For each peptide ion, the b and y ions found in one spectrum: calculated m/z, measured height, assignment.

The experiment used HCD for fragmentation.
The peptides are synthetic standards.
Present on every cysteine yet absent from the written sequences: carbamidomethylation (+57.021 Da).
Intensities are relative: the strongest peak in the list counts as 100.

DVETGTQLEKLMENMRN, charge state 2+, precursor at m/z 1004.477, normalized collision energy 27
133.06 / 6 y1
215.10 / 20 b2
289.16 / 9 y2
344.15 / 14 b3
420.20 / 11 y3
445.19 / 11 b4
534.25 / 21 y4
603.26 / 10 b6
663.29 / 22 y5
703.35 / 11 y11^2
731.32 / 10 b7
753.87 / 24 y12^2
782.38 / 29 y13^2
794.33 / 47 y6
832.91 / 100 y14^2
844.40 / 15 b8
897.43 / 44 y15^2
907.41 / 45 y7
938.45 / 45 b16^2
946.96 / 45 y16^2
973.45 / 15 b9
1035.51 / 36 y8
1164.55 / 34 y9
1214.63 / 17 b11
1277.63 / 22 y10
1405.69 / 8 y11

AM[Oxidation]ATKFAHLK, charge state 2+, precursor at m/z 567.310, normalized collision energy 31
147.11 / 52 y1
219.08 / 56 b2
260.20 / 54 y2
290.12 / 23 b3
391.16 / 10 b4
397.26 / 24 y3
437.72 / 34 b8^2
458.27 / 46 y8^2
468.29 / 20 y4
494.26 / 10 b9^2
531.79 / 42 y9^2
615.36 / 45 y5
737.37 / 7 b7
743.46 / 37 y6
844.50 / 41 y7
874.42 / 31 b8
915.54 / 100 y8
987.51 / 10 b9

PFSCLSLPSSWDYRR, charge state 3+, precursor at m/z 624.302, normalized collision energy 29
175.12 / 5 y1
245.13 / 18 b2
247.65 / 6 y3^2
332.16 / 7 b3
441.71 / 1 y6^2
492.19 / 3 b4
494.28 / 5 y3
533.76 / 11 y8^2
590.30 / 5 y9^2
609.31 / 1 y4
633.81 / 23 y10^2
690.36 / 17 y11^2
692.31 / 1 b6
770.37 / 21 y12^2
795.39 / 1 y5
805.39 / 5 b7
813.89 / 100 y13^2
887.42 / 39 y14^2
969.45 / 1 y7
1066.51 / 2 y8
1179.59 / 1 y9

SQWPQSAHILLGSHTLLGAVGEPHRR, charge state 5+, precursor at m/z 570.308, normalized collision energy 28
175.12 / 4 y1
216.10 / 100 b2
283.17 / 11 y4^2
402.18 / 15 b3
481.60 / 8 y13^3
489.77 / 15 y9^2
510.61 / 3 y14^3
529.62 / 6 y15^3
546.31 / 24 y10^2
567.32 / 21 y16^3
602.85 / 17 y11^2
605.01 / 13 y17^3
642.71 / 9 y18^3
653.37 / 31 y12^2
688.39 / 9 y19^3
703.36 / 5 b13^2
712.07 / 5 y20^3
721.90 / 7 y13^2
741.08 / 23 y21^3
765.42 / 4 y14^2
783.77 / 11 y22^3
793.93 / 23 y15^2
816.12 / 22 y23^3
850.46 / 13 y7
850.47 / 13 y16^2
907.01 / 12 y17^2

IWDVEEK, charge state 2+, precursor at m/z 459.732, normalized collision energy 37
147.11 / 56 y1
276.16 / 100 y2
300.17 / 14 b2
405.20 / 51 y3
415.20 / 9 b3
504.27 / 64 y4
619.29 / 79 y5
805.37 / 45 y6

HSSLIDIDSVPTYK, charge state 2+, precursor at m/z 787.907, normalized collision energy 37
147.11 / 17 y1
225.10 / 55 b2
310.18 / 41 y2
312.13 / 11 b3
411.22 / 17 y3
425.21 / 16 b4
508.28 / 100 y4
538.30 / 11 b5
607.34 / 6 y5
653.33 / 21 b6
694.38 / 6 y6
766.41 / 10 b7
809.40 / 5 y7
881.44 / 10 b8
922.49 / 5 y8
968.47 / 10 b9
1037.52 / 6 y9
1067.54 / 6 b10
1150.60 / 3 y10
1437.75 / 3 y13

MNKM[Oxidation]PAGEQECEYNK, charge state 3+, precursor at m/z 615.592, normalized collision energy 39
131.08 / 12 y2^2
147.11 / 100 y1
246.09 / 20 b2
261.16 / 77 y2
357.15 / 16 y5^2
374.19 / 31 b3
424.22 / 45 y3
438.19 / 15 b8^2
521.22 / 30 b4
553.26 / 32 y4
713.29 / 43 y5
842.33 / 43 y6
970.39 / 20 y7
1156.46 / 17 y9
1324.55 / 12 y11

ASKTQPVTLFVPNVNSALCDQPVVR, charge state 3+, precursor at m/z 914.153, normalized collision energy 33
175.12 / 48 y1
274.19 / 15 y2
463.77 / 13 b9^2
470.31 / 75 y4
516.28 / 20 b5
598.37 / 78 y5
712.40 / 15 b7
713.39 / 43 y6
784.90 / 39 y14^2
813.45 / 19 b8
873.42 / 100 y7
926.53 / 25 b9
986.51 / 68 y8
1057.55 / 56 y9
1073.60 / 28 b10
1144.58 / 50 y10
1172.67 / 47 b11
1258.62 / 69 y11
1357.69 / 17 y12
1471.73 / 12 y13
1568.78 / 44 y14

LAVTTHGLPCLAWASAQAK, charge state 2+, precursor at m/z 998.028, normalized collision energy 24
147.11 / 4 y1
185.13 / 3 b2
218.15 / 12 y2
284.20 / 3 b3
346.21 / 10 y3
417.25 / 9 y4
486.29 / 4 b5
504.28 / 17 y5
575.31 / 16 y6
623.35 / 27 b6
680.37 / 20 b7
710.87 / 3 b13^2
746.39 / 5 b14^2
755.39 / 22 y14^2
761.39 / 12 y7
793.46 / 88 b8
805.91 / 20 y15^2
832.43 / 9 y8
856.43 / 21 y16^2
889.46 / 4 b17^2
905.97 / 13 y17^2
924.97 / 12 b18^2
941.49 / 5 y18^2
1105.55 / 3 y10
1163.62 / 6 b11
1202.60 / 100 y11
1234.66 / 16 b12
1315.68 / 10 y12
1372.70 / 35 y13
1420.74 / 12 b13
1491.78 / 7 b14
1509.76 / 17 y14
1578.81 / 4 b15
1610.81 / 3 y15
1649.85 / 9 b16
1777.91 / 6 b17